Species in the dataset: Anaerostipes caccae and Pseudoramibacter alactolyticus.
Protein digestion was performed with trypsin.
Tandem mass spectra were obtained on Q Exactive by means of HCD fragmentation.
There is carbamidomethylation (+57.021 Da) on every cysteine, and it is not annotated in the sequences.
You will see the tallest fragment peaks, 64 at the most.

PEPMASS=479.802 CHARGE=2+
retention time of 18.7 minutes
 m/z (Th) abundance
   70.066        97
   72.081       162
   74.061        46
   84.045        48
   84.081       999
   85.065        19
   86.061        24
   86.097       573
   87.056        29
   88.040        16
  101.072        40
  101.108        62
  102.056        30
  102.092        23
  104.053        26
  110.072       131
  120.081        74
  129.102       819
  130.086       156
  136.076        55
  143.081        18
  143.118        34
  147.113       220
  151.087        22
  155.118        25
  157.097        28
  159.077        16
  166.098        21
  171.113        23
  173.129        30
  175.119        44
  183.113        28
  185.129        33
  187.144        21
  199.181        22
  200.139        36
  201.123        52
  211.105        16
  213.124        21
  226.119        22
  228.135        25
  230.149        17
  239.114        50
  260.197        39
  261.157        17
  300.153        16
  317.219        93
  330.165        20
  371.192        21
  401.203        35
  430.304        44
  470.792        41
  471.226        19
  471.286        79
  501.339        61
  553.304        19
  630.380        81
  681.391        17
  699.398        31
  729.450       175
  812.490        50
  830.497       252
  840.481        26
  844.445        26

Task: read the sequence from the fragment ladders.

The precursor ion at m/z 479.802 carries charge 2+, so its neutral mass is 957.589 Da.

y series read C-terminus first; origin at water plus a proton (19.018):
y1 147.113: +128.095 = K
y2 260.197: +113.084 = L/I
y3 317.219: +57.022 = G
y4 430.304: +113.085 = L/I
y5 501.339: +71.035 = A
y6 630.380: +129.041 = E
y7 729.450: +99.070 = V
y8 830.497: +101.047 = T
Last y -> MH+ (whole peptide): 128.10 = K

The b ions, taken from the N-terminus, build up from a proton (1.007):
b2 230.149: +229.142 = a gap that fits K + T (order open)
b ion 699.398: +469.249 = a stretch that the mass alone does not identify
b ion 812.490: +113.092 = L/I
From: last b ion; to: whole peptide (MH+ - H2O); difference: 128.10 = K

The peptide in the match is KTVEALGLK, at 957.586 Da by calculation. The masses do not tell L from I, so that choice is not read from the ladders.

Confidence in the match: 0.99
Ions assigned: {"72.081": "immonium V", "74.061": "immonium T", "84.045": "immonium E-H2O", "84.081": "immonium K-NH3", "86.097": "immonium L/I", "101.108": "a_1", "102.056": "immonium E", "129.102": "y_1-H2O", "130.086": "y_1-NH3", "143.118": "internal LG-CO", "147.113": "y_1", "171.113": "internal LG", "173.129": "internal TV-CO", "183.113": "internal TV-H2O", "185.129": "internal AL", "201.123": "internal TV", "213.124": "b_2-NH3", "230.149": "b_2", "260.197": "y_2", "300.153": "internal VEA", "317.219": "y_3", "330.165": "internal TVE", "371.192": "internal EALG", "401.203": "internal TVEA", "430.304": "y_4", "470.792": "p-H2O²⁺", "471.286": "p-NH3²⁺", "501.339": "y_5", "630.380": "y_6", "681.391": "b_7-H2O", "699.398": "b_7", "729.450": "y_7", "812.490": "b_8", "830.497": "y_8"}